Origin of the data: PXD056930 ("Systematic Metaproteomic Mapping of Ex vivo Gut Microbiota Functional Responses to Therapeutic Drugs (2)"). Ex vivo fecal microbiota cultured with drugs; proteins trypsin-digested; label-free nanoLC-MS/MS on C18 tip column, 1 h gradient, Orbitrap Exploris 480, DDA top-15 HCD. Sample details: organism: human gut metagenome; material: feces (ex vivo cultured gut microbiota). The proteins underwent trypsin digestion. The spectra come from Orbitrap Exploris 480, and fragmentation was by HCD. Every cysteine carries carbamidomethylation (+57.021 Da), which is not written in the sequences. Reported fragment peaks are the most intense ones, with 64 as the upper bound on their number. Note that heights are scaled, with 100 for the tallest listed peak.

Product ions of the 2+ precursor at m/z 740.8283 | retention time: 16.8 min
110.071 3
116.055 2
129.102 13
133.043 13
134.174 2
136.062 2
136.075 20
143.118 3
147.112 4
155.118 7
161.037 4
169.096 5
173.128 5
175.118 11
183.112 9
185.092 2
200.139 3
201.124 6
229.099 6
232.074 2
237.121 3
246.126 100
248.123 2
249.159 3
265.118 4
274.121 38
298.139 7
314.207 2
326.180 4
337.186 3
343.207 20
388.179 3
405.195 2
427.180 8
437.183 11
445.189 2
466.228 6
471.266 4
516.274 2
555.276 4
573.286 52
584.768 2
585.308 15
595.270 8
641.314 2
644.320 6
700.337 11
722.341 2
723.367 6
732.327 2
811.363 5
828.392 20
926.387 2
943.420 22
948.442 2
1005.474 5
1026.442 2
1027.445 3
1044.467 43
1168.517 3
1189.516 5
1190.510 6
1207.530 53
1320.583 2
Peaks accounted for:
a1	133.043
immonium Y	136.075
int PA	169.096
y1	175.118
int YT-28	237.121
a2	246.126
int YT	265.118
b2	274.121
y3-17	326.180
y3	343.207
b3	437.183
y4	471.266
y5	585.308
y10-18^2	595.270
y6	700.337
y7-17	811.363
y7	828.392
y8-17	926.387
y8	943.420
y9-17	1027.445
y9	1044.467
y10-18	1189.516
y10-17	1190.510
y10	1207.530
Shortlist:
- CLYTDQDNQPAR (near certain, 99%)
Modifications: only the fixed ones | Chemical formula: C60H93N19O23S | Monoisotopic mass: 1479.6412 Da | Error: +0.5 ppm | Intensity explained: 67% | Cleavages seen: 9 of 11 | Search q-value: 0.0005 | Measured neutral mass: 1479.642 Da | Cleavage: one end was not made by the enzyme | Order not fixed by the main ion series: C1-L2, P10-A11